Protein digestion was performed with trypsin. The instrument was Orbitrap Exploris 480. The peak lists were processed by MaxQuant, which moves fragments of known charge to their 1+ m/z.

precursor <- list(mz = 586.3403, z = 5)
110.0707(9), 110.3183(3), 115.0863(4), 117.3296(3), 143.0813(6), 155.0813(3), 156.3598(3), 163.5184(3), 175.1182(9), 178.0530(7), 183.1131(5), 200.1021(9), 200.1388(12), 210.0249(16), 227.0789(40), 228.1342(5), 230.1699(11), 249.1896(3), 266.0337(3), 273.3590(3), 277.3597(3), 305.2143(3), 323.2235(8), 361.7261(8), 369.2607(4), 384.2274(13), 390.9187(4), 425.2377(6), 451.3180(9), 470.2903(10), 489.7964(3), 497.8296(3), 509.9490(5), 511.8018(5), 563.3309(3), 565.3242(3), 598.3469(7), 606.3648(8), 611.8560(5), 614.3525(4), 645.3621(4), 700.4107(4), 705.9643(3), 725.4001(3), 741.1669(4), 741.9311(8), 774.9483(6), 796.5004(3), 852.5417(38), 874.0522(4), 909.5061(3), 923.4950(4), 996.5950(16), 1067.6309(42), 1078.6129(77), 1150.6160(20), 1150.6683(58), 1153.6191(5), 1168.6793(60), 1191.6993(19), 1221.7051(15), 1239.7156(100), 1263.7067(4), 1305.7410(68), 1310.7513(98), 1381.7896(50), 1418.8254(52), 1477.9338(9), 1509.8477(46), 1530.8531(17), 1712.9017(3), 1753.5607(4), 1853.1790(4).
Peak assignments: y1 175.1182; y3++ 361.7261; y7 1078.6129; y8 1191.6993; y9 1305.7410; y10 1418.8254; b1++ 369.2607; b2 852.5417; b3++ 470.2903; b4 996.5950; b5 1067.6309; b6 1168.6793; b7 1239.7156; b8 1310.7513; b9 1381.7896; b10 1509.8477; b4-H2O++ 489.7964; b6-H2O 1150.6683; b7-H2O 1221.7051; internal-AA-CO 115.0863; internal-AA 143.0813; internal-AQ 200.1021; internal-IN-CO 200.1388; internal-IN 228.1342; intact tag 305.2143
Ranked matches:
1) (tmtpro)-K(tmtpro)N(deam)SGATAAAQINIGIADK(tmtpro)DR [0.99]
Modifications: a TMTpro tag on the N-terminus, a TMTpro tag on K1, deamidation on N2 and a TMTpro tag on K18 | Error: -0.2 ppm | Cleavages seen: 15 of 19 | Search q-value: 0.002 | Stretches of unproven order: G14-D17, K18-D19